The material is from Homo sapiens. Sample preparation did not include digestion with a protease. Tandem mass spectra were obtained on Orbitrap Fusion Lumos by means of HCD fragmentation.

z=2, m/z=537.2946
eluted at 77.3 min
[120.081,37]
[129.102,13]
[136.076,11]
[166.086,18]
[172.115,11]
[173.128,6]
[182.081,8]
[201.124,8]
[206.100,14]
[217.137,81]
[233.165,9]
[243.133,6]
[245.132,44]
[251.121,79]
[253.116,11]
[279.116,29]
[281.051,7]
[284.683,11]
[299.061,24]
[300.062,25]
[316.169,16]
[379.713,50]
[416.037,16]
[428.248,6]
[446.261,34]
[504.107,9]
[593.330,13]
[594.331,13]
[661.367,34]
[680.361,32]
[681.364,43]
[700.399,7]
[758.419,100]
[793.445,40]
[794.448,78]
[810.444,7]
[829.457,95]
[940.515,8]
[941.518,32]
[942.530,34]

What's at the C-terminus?
F (phenylalanine).

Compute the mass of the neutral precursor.
1072.575 Da, the result of (m/z minus 1.00728) times 2.

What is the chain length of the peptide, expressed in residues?
9 residues.

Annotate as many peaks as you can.
166.086 y1 +F
661.367 y5
758.419 y6 +P
379.713 y6++
829.457 y7 +A
245.132 b2 +ML
316.169 b3 +A
217.137 a2
243.133 EL internal
120.081 immonium F

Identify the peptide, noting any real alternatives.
{"MLAPPRELF": 0.99}

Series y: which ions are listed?
y1, y5, y6 and y7.

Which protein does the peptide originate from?
CCR4-NOT transcription complex subunit 11 (CNOT11, Q9UKZ1), residues 189 to 197.

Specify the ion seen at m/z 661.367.
Ion: y5. m/z: 661.367. Corresponds to the last 5 residues (PRELF), charge 1+.

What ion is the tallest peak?
m/z 758.419 is assigned as y6, that is, the last 6 residues (PPRELF), charge 1+.